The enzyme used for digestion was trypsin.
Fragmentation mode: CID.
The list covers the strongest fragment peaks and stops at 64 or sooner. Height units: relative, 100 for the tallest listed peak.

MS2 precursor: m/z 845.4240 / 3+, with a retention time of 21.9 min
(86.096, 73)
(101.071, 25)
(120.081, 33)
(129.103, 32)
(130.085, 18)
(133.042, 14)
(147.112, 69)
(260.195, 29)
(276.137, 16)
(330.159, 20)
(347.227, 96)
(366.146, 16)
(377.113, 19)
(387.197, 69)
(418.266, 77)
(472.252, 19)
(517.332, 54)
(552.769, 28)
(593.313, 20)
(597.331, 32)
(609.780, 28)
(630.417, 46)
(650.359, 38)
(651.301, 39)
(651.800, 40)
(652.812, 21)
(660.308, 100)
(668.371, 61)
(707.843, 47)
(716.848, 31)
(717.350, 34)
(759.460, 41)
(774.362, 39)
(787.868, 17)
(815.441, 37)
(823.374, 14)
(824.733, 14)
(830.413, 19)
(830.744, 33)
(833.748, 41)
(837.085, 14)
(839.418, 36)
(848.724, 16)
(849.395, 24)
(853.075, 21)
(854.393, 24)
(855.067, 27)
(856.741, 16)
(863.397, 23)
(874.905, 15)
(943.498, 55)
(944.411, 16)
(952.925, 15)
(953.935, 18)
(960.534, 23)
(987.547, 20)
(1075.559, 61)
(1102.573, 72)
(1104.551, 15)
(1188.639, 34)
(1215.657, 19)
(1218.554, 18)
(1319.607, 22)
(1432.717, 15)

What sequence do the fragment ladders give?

Precursor m/z = 845.4240, charge = 3+, neutral mass = 2533.250 Da.

The y ladder begins at 19.018 (water plus a proton) and is read from the C-terminus:
y1 147.112: +128.094 = K
y2 260.195: +113.083 = L/I
y3 347.227: +87.032 = S
y4 418.266: +71.039 = A
y5 517.332: +99.066 = V
y6 630.417: +113.085 = L/I
y7 759.460: +129.043 = E
y9 987.547: +228.087 = maybe M + P, or N + N; order not shown
y10 1102.573: +115.026 = D
y11 1215.657: +113.084 = L/I
The whole peptide (MH+) lies 1318.60 above the last y ion, matching an unresolved gap

b ladder, starting at 1.007 for a proton, read from the N-terminus:
b? 387.197: +386.190 = an unresolved gap
b? 597.331: +210.134 = maybe L/I + P; order not shown
b? 668.371: +71.040 = A
b? 815.441: +147.070 = F
b? 943.498: +128.057 = Q
b? 1218.554: +275.056 = maybe C(+57.02) + D; order not shown
b? 1319.607: +101.053 = T

These singly charged ions give only part of the sequence: [386.190 Da][210.134 Da]AFQ[275.056 Da]TLD[228.087 Da]ELVASLK. Read L as L or I.

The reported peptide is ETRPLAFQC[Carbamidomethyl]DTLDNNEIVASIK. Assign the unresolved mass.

386.190 = ETR (calculated 386.191)
210.134 = PL (calculated 210.137)
275.056 = C[Carbamidomethyl]D (calculated 275.058)
228.087 = NN (calculated 228.086)
Its calculated mass is 2533.248 Da, and the precursor gives 2533.250.

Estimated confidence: 99%
Fragment matches: 660.308 [b11^2+], 347.227 [y3], 418.266 [y4], 86.096 [immonium L/I], 1102.573 [y10], 147.112 [y1], 387.197 [b3], 668.371 [b6], 943.498 [b8], 517.332 [y5], 707.843 [b12-H2O^2+], 630.417 [y6], 759.460 [y7], 651.800 [b11-H2O^2+ isotope], 651.301 [b11-H2O^2+], 774.362 [b13^2+], 650.359 [b6-H2O], 815.441 [b7], 839.418 [parent-H2O^3+], 717.350 [b12^2+ isotope], 120.081 [immonium F], 129.103 [y1-H2O], 597.331 [b5], 716.848 [b12^2+], 260.195 [y2], 609.780 [b10^2+], 101.071 [immonium Q], 1319.607 [b11], 987.547 [y9], 472.252 [b8^2+], 1215.657 [y11], 377.113 [internal-C[Carbamidomethyl]DT], 130.085 [y1-NH3], 1218.554 [b10], 787.868 [y14-NH3^2+], 944.411 [b16-NH3^2+], 952.925 [b16^2+], 133.042 [immonium C(cam)]